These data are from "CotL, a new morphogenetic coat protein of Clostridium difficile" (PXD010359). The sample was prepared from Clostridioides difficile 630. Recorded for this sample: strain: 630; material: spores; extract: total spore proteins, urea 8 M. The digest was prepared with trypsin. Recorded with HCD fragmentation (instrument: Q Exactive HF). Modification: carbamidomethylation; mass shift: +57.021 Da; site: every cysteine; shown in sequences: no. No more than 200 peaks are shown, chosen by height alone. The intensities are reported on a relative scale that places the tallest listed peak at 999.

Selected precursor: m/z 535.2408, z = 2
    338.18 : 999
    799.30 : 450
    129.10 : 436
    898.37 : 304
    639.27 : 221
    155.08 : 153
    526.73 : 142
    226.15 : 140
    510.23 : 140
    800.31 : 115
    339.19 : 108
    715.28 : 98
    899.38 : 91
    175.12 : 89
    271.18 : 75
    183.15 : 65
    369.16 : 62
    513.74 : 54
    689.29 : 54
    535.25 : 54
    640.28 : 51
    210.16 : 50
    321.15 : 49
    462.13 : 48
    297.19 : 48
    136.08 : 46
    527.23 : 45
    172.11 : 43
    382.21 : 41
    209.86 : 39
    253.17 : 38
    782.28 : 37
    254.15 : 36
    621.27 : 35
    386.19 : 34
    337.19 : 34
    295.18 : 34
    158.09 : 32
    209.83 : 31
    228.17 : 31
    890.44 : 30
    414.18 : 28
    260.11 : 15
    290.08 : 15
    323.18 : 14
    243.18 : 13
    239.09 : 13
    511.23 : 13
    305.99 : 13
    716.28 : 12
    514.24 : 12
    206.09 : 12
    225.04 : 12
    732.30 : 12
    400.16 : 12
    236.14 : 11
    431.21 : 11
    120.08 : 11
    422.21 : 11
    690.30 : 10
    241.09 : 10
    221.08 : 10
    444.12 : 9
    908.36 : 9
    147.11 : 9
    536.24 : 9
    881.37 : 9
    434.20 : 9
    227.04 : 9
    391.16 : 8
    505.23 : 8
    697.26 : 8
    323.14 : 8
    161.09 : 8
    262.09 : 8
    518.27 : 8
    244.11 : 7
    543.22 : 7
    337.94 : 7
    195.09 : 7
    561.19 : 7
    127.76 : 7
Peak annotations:
y1 175.12
y2 338.18
y4 510.23
y5 639.27
y6 799.30
y7 898.37
b1 172.11
b2 271.18
b3 431.21
b6 732.30
y1-NH3 158.09
y2-NH3 321.15
y5-H2O 621.27
y6-NH3 782.28
b2-H2O 253.17
b2-NH3 254.15
b3-NH3 414.18
b4-NH3 543.22
b6-NH3 715.28
a2 243.18
parent-NH3++ 526.73
int. VC 260.11
int. CE-CO 262.09
int. CE 290.08
int. CEGD 462.13
immonium Y 136.08
y2 iso1 339.19
parent-NH3++ iso1 527.23
y5 iso1 640.28
b6-NH3 iso1 716.28
y6 iso1 800.31
y7 iso1 899.38
First choice: (carb)-KVCEGDYR - fairly high
Modified residues: carbamylation on the N-terminus | Theoretical neutral mass: 1068.4658 Da | Explained intensity: 67% | Bond coverage: 6 of 7 | Observed mass: 1068.467 Da | Residues whose order the peaks leave open: G5-D6